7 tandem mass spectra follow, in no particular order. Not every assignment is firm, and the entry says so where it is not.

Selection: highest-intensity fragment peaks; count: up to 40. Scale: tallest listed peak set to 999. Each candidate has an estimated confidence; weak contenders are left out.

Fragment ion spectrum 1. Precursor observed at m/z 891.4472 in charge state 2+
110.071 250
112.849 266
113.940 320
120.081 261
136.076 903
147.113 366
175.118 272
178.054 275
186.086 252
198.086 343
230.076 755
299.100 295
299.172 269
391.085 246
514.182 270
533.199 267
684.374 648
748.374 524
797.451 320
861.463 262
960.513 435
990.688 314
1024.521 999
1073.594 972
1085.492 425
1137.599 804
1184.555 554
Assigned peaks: 175.12 [y1+]; 748.37 [y6+]; 861.46 [y7+]; 1024.52 [y8+]; 1137.60 [y9+]; 230.08 [b2+]; 136.08 [immonium Y]
Assignment: DNAKN(+0.98)TLYLQMNSLR - moderate

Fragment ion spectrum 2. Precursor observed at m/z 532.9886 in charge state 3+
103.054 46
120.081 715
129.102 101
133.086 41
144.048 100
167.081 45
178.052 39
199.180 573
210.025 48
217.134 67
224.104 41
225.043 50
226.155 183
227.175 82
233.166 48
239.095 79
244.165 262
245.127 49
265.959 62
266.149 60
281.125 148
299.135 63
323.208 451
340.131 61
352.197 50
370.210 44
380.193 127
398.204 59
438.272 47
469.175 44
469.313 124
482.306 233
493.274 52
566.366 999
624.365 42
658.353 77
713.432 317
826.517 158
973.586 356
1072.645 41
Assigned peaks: 244.17 [y2+]; 469.31 [y4+]; 566.37 [y5+]; 713.43 [y6+]; 826.52 [y7+]; 973.59 [y8+]; 1072.65 [y9+]; 227.18 [b2+]; 438.27 [b5+]; 624.37 [b7+]; 129.10 [y1-H2O+]; 226.16 [y2-H2O+]; 323.21 [b4-H2O+]; 199.18 [a2+]; 217.13 [internal FP-CO]; 245.13 [internal FP]; 299.14 [internal GGPS]; 120.08 [immonium F]
Assignment: LLGGPSVFLFPPKPK - very weak; or LLGGPSVFIFPPKPK - very weak; or ILGGPSVFIFPPKPK - very weak

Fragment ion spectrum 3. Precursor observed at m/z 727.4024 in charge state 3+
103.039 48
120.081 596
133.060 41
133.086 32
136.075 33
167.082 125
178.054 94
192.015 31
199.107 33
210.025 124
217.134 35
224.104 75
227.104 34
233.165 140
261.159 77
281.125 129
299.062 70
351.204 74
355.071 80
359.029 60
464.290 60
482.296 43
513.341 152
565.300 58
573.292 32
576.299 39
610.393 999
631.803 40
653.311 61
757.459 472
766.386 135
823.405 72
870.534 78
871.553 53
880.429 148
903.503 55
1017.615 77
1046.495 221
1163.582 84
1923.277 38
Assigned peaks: 513.34 [y4+]; 610.39 [y5+]; 757.46 [y6+]; 870.53 [y7+]; 1017.62 [y8+]; 653.31 [b6+]; 766.39 [b7+]; 823.41 [b8+]; 880.43 [b9+]; 1163.58 [b12+]; 1046.50 [b11-H2O+]; 233.17 [internal FI-CO]; 261.16 [internal FI]; 351.20 [internal PPK(+27.99)]; 120.08 [immonium F]
Assignment: C(+57.02)PAPNLLGGPSVFIFPPK(+27.99)IK - very weak; or C(+57.02)PAPNLLGGPSVFIFPPKIK(+27.99) - very weak

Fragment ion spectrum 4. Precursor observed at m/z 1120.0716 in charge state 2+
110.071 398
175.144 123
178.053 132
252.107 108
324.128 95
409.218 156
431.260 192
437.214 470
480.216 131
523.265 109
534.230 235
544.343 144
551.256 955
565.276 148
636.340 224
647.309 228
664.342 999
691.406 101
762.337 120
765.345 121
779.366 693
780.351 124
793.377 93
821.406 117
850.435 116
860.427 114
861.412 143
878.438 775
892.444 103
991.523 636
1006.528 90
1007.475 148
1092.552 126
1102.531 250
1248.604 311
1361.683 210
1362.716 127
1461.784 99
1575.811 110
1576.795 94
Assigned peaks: 1575.81 [y14+]; 437.21 [b4+]; 551.26 [b5+]; 664.34 [b6+]; 793.38 [b7+]; 892.44 [b8+]; 534.23 [b5-NH3+]; 647.31 [b6-NH3+]; 409.22 [a4+]; 523.27 [a5+]; 324.13 [internal GEH]; 110.07 [immonium H]
Assignment: LGEHNIEVLEGNE(+14.02)QFINAAK - very weak; or LGEHNIEVLE(+14.02)GNEQFINAAK - very weak

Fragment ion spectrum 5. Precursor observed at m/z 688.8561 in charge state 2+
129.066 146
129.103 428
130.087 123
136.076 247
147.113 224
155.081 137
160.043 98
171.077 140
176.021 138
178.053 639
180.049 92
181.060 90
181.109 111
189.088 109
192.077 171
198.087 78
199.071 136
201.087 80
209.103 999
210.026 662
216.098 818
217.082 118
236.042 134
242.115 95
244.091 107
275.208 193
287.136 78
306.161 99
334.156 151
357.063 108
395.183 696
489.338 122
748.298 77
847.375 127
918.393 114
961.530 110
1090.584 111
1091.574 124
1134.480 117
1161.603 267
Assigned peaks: 147.11 [y1+]; 275.21 [y2+]; 489.34 [y4+]; 961.53 [y8+]; 1090.58 [y9+]; 1161.60 [y10+]; 216.10 [b2+]; 287.14 [b3+]; 129.10 [y1-H2O+]; 130.09 [y1-NH3+]; 198.09 [b2-H2O+]; 199.07 [b2-NH3+]
Assignment: TNAEN(-17.03)EFVTIKK - moderate

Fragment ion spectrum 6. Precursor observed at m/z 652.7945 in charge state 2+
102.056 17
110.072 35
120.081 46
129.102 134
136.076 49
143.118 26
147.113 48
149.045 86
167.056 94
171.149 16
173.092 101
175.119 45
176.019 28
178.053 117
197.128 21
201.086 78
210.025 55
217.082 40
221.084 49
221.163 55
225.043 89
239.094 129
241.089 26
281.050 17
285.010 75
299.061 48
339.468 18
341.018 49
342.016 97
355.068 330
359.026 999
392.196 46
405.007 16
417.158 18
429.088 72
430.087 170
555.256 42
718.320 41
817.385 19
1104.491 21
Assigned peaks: 147.11 [y1+]; 392.20 [y3+]; 555.26 [y4+]; 718.32 [y5+]; 817.39 [y6+]; 1104.49 [y9+]; 201.09 [b2+]; 417.16 [b4+]; 129.10 [y1-H2O+]; 173.09 [a2+]; 102.06 [immonium E]; 136.08 [immonium Y]
Assignment: AEDTAVYYC(+71.04)AK - weak

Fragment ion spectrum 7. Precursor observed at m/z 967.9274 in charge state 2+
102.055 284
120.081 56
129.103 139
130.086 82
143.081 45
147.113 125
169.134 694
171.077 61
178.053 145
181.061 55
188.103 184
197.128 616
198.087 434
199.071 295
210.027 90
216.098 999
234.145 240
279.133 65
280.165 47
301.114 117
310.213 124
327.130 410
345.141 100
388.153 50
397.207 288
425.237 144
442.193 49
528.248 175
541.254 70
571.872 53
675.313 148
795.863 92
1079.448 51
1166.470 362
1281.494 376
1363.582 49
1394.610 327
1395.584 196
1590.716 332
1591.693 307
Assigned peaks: 147.11 [y1+]; 234.15 [y2+]; 397.21 [y3+]; 528.25 [y4+]; 675.31 [y5+]; 1079.45 [y9+]; 1166.47 [y10+]; 1281.49 [y11+]; 1394.61 [y12+]; 1590.72 [y14+]; 795.86 [y14++]; 216.10 [b2+]; 345.14 [b3+]; 442.19 [b4+]; 541.25 [b5+]; 129.10 [y1-H2O+]; 130.09 [y1-NH3+]; 198.09 [b2-H2O+]; 199.07 [b2-NH3+]; 327.13 [b3-H2O+]; 188.10 [a2+]; 169.13 [internal PV-CO]; 197.13 [internal PV]; 310.21 [internal PVL]; 425.24 [internal PVLD]; 102.06 [immonium E]; 120.08 [immonium F]
Assignment: NTEPVLDSD(-18.01)GSYFMYSK - weak; or NTEPVLDSDGS(-18.01)YFMYSK - weak; or NTEPVLDS(-18.01)DGSYFMYSK - very weak

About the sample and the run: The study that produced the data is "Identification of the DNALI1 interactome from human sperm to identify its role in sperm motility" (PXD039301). Species: Homo sapiens. The study asks which proteins interact with the inner dynein arm light intermediate chain DNALI1 in human sperm, to explain its role in sperm motility and asthenospermia. DNALI1 was immunoprecipitated from sperm of fertile men and compared with IgG control pull-downs, in triplicate. Protease for the digest: trypsin. Measured on Orbitrap Fusion. Processing: isotope clusters collapsed and converted to charge 1; other peaks left as measured.